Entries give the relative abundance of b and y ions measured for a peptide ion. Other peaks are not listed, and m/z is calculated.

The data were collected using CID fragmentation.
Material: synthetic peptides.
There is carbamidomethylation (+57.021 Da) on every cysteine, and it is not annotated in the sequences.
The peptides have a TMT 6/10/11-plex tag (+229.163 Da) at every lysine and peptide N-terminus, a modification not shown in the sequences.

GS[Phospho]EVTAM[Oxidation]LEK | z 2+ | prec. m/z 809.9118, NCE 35
287.192	7	b1
376.276	76	y1
454.190	18	b2
505.318	25	y2
518.799	1	y7^2
583.233	17	b3
618.402	36	y3
682.301	69	b4
765.438	100	y4
783.349	7	b5
836.475	62	y5
854.386	21	b6
937.523	79	y6
1001.421	20	b7
1036.591	35	y7
1114.505	14	b8
1165.634	62	y8
1243.548	37	b9
1332.632	4	y9

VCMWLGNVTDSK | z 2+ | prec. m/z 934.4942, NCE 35
329.239	12	b1
376.276	9	y1
463.308	100	y2
489.269	22	b2
578.335	11	y3
620.310	28	b3
624.843	1	y9^2
679.382	28	y4
690.363	13	y10^2
770.378	2	y11^2
778.451	32	y5
806.389	53	b4
892.494	20	y6
919.473	42	b5
949.515	55	y7
976.495	14	b6
1062.599	43	y8
1090.537	19	b7
1189.606	22	b8
1248.679	27	y9
1290.654	8	b9
1379.719	12	y10
1405.681	71	b10
1492.713	6	b11
1539.750	23	y11

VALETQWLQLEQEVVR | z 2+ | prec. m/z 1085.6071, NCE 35
329.239	20	b1
373.256	7	y3
400.276	39	b2
502.298	6	y4
513.360	38	b3
630.357	24	y5
642.402	70	b4
714.386	1	y11^2
743.450	28	b5
759.400	24	y6
871.509	71	b6
872.484	62	y7
1000.542	43	y8
1057.588	59	b7
1113.626	62	y9
1170.672	53	b8
1298.731	42	b9
1299.706	100	y10
1411.815	31	b10
1427.764	30	y11
1528.812	70	y12
1540.857	23	b11
1657.854	37	y13
1668.916	5	b12
1770.938	25	y14
1797.958	9	b13
1841.976	48	y15
1897.027	8	b14
1996.095	11	b15

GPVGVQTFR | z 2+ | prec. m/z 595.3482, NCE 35
175.119	15	y1
287.192	48	b1
322.187	12	y2
325.685	1	y5^2
384.244	6	b2
403.730	1	y7^2
423.235	9	y3
452.256	5	y8^2
483.313	44	b3
540.334	82	b4
551.294	14	y4
639.403	100	b5
650.362	8	y5
707.383	41	y6
767.461	90	b6
806.452	8	y7
868.509	55	b7
903.505	75	y8
1015.577	39	b8

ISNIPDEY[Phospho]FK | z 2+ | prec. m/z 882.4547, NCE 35
343.254	11	b1
376.276	10	y1
430.286	7	b2
523.344	5	y2
544.329	43	b3
554.252	2	y6^2
657.413	63	b4
754.466	2	b5
766.374	8	y3
869.493	21	b6
895.416	6	y4
998.536	6	b7
1010.443	8	y5
1107.496	100	y6
1220.580	8	y7
1241.565	2	b8
1334.623	4	y8
1388.634	5	b9
1421.655	14	y9

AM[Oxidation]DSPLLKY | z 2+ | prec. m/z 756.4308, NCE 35
539.339	18	y2
563.270	64	b3
652.423	9	y3
665.894	45	b8^2
747.354	18	b5
862.560	9	y5
949.592	100	y6

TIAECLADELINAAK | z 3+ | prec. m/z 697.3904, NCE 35
316.700	2	y4^2
373.242	2	y5^2
376.276	64	y1
429.784	6	y6^2
444.302	2	b2
447.313	100	y2
515.339	2	b3
518.350	21	y3
632.393	50	y4
644.382	5	b4
745.477	14	y5
804.412	3	b5
858.561	64	y6
917.496	5	b6
988.534	11	b7
1103.560	3	b8
1232.603	6	b9
1345.687	5	b10

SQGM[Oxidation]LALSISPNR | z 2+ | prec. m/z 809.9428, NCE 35
289.162	13	y2
317.202	33	b1
386.215	49	y3
445.261	38	b2
473.247	100	y4
502.282	13	b3
559.305	8	y10^2
586.331	41	y5
587.816	10	y11^2
649.318	18	b4
651.845	5	y12^2
673.363	79	y6
762.402	59	b5
786.447	54	y7
833.439	44	b6
857.484	44	y8
946.523	77	b7
970.568	36	y9
1033.555	23	b8
1117.603	5	y10
1146.639	59	b9
1174.625	33	y11
1233.671	54	b10
1302.683	28	y12
1444.767	21	b12

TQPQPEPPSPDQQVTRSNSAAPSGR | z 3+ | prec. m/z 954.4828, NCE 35
331.218	3	b1
416.225	3	y4
459.276	16	b2
487.262	2	y5
645.331	2	y7
684.388	13	b4
729.874	61	y14^2
759.374	1	y8
835.914	4	y16^2
846.406	3	y9
910.483	43	b6
927.956	3	y18^2
976.483	100	y19^2
1008.521	2	b16^2
1089.530	15	y21^2
1188.093	2	b20^2
1191.621	3	b9
1202.624	73	y12
1223.612	9	b21^2
1266.115	2	y24^2
1344.165	3	b24^2
1403.700	17	b11
1458.741	5	y14

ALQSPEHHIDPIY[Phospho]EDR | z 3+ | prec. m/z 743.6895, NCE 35
290.146	5	y2
301.207	3	b1
331.613	2	y4^2
388.155	1	y5^2
414.291	4	b2
419.188	3	y3
436.681	2	y6^2
496.772	21	b7^2
542.350	10	b3
550.737	2	y8^2
565.301	61	b8^2
619.266	18	y9^2
621.843	33	b9^2
629.382	11	b4
662.218	8	y4
679.357	98	b10^2
687.796	14	y10^2
726.435	12	b5
727.883	8	b11^2
752.317	1	y11^2
775.302	5	y5
784.425	5	b12^2
800.843	2	y12^2
844.359	2	y13^2
855.477	34	b6
872.355	100	y6
905.940	4	b13^2
908.389	3	y14^2
964.931	6	y15^2
970.461	25	b14^2
987.382	40	y7
992.536	36	b7
1027.975	24	b15^2
1100.466	23	y8
1129.595	3	b8
1237.525	5	y9
1242.679	2	b9
1357.706	4	b10

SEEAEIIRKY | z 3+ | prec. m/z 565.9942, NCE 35
317.202	2	b1
348.224	2	y3^2
404.766	4	y4^2
446.245	11	b2
461.308	100	y5^2
525.829	3	y6^2
539.339	25	y2
575.287	21	b3
579.322	7	b8^2
625.869	20	y8^2
646.325	16	b4
690.390	10	y9^2
695.440	3	y3
775.367	65	b5
808.524	2	y4
888.451	17	b6
921.608	1	y5
1001.535	5	b7

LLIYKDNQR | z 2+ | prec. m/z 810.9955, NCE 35
303.178	2	y2
343.254	22	b1
417.220	74	y3
456.338	33	b2
526.788	4	y6^2
532.247	7	y4
545.375	2	b5^2
569.422	24	b3
583.330	2	y7^2
602.889	18	b6^2
639.872	6	y8^2
659.910	3	b7^2
723.940	16	b8^2
732.486	62	b4
889.505	11	y5
1052.569	35	y6
1089.744	8	b5
1165.653	26	y7
1204.771	100	b6
1278.737	30	y8
1318.813	4	b7
1446.872	15	b8